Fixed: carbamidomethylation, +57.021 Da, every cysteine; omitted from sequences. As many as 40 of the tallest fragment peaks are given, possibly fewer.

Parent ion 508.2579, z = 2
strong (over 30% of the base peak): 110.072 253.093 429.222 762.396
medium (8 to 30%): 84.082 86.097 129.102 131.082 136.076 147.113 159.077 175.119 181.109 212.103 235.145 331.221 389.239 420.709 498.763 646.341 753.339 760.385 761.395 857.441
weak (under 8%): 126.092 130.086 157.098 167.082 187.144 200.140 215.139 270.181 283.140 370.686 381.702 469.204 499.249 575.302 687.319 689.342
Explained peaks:
147.113	y1+ +K
389.239	y3+ +LE
575.302	y5+ +AD
646.341	y6+ +A
760.385	y7+ +N
857.441	y8+ +P
429.222	y8++
159.077	b2+ +AS
129.102	y1-H2O+
130.086	y1-NH3+
420.709	y8-NH3++
131.082	a2+
499.249	precursor-H2O++
212.103	internal PN
283.140	internal PNA
469.204	internal PNAAD
84.082	Imm-K-NH3
86.097	Imm-L/I
Proposed peptide: ASPNAADLEK (prob. 99%)
Calculated monoisotopic mass: 1014.4982 Da
Bonds covered: 6 of 9
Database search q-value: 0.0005
From protein: Large ribosomal subunit protein P2 (PSYICH_LOCUS11894, A0A9P0GIB5)
Location: 16-25
Protein's organism: Psylliodes chrysocephalus
Precursor neutral mass: 1014.501 Da
Order not fixed by the main ion series: A1-S2, A6-D7, L8-E9

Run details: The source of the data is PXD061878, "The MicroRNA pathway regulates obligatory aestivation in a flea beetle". Organism of origin: Psylliodes chrysocephalus. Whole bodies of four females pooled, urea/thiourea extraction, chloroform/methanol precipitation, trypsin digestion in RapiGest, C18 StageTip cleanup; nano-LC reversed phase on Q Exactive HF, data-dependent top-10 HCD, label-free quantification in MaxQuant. Cleavage enzyme: trypsin. Fragmentation used: HCD.